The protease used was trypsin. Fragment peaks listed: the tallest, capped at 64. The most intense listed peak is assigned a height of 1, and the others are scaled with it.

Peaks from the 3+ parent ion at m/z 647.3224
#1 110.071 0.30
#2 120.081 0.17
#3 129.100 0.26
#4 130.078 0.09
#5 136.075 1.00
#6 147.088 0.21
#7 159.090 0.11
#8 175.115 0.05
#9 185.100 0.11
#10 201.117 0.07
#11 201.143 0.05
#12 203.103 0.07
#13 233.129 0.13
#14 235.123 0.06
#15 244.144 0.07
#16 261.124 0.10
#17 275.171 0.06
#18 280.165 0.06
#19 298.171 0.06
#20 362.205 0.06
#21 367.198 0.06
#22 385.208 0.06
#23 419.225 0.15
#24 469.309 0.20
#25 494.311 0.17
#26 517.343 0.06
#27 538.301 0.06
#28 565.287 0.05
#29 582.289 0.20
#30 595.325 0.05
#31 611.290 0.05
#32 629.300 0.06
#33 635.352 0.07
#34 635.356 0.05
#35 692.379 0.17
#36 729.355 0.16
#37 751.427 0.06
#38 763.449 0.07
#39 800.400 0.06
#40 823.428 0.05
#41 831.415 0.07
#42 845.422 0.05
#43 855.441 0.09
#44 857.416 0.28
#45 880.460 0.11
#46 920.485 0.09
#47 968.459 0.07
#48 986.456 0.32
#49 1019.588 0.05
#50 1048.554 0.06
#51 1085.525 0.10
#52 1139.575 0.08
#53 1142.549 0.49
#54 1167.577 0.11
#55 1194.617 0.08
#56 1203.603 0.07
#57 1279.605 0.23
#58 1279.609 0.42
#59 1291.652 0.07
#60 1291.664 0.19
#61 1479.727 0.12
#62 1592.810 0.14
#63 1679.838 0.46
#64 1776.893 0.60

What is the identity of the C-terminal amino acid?
K, that is, lysine.

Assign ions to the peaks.
y3 275.171, y4 362.205, y5 419.225, y6 582.289, y7 729.355, y8 800.400, y9 857.416, y10 986.456, y11 1085.525, y12 1142.549, y13 1279.605, y15 1479.727, y16 1592.810, y17 1679.838, y18 1776.893, b2 261.124, b8 855.441, y10-H2O 968.459, y17-H2O++ 831.415, a2 233.129, int PSLS 385.208, int PSLSIH 635.352, imm(H) 110.071, imm(F) 120.081, imm(Y) 136.075

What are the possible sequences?
YPSLSIHGVEGAFYGSGAK (0.99)

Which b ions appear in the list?
b2 and b8.

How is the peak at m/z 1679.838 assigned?
The peak at m/z 1679.838 comes from y17, that is, the last 17 residues (SLSIHGVEGAFYGSGAK), charge 1+.

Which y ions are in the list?
y3, y4, y5, y6, y7, y8, y9, y10, y11, y12, y13, y15, y16, y17 and y18.

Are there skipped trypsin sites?
Zero missed sites.